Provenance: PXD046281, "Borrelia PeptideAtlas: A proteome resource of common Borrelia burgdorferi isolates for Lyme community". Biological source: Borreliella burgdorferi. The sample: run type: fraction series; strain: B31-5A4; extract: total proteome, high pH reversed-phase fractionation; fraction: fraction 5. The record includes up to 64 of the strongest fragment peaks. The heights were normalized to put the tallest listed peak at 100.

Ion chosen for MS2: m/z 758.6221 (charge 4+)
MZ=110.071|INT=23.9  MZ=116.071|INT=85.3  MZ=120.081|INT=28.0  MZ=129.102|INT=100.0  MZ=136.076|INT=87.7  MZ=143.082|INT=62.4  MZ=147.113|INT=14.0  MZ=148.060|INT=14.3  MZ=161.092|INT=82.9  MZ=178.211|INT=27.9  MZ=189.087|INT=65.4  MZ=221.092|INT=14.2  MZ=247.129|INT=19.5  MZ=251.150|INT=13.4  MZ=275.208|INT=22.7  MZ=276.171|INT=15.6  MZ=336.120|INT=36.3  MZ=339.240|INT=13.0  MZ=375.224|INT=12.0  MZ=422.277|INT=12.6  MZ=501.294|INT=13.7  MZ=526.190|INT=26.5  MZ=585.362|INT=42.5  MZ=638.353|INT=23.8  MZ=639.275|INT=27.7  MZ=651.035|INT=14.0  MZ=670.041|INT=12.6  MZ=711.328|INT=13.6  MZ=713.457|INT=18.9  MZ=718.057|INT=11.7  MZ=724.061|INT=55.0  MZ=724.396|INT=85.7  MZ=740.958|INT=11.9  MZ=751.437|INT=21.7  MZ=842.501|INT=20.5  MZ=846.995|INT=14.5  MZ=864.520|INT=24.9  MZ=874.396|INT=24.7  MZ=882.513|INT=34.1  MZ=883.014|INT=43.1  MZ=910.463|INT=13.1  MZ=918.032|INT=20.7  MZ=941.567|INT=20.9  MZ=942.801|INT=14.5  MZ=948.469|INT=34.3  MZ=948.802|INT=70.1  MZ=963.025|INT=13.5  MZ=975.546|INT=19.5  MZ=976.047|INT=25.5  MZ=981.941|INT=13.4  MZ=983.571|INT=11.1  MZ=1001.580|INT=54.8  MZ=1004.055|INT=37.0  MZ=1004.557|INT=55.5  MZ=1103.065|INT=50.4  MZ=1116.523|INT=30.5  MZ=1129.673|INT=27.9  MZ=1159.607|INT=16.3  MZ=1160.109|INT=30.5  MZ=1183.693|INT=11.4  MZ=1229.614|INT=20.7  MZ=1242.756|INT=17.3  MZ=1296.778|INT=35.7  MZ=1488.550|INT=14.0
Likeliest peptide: STN(+0.98)GDTHLGGDNFDDEIIKHLISEFKK
Probability correct: 95%
Mass error: +0.7 ppm
Matched intensity: 39%
Bond coverage: 12 of 26
Peaks accounted for: 147.113: y1+, 275.208: y2+, 422.277: y3+, 638.353: y5+, 751.437: y6+, 251.150: y6+++, 864.520: y7+, 1001.580: y8+, 501.294: y8++, 1129.673: y9+, 1242.756: y10+, 1103.065: y19++, 1159.607: y20++, 948.469: y25+++, 189.087: b2+, 129.102: y1-H2O+, 983.571: y8-H2O+, 161.092: a2+, 110.071: imm. H, 120.081: imm. F, 948.802: y25+++ 13C, 1160.109: y20++ 13C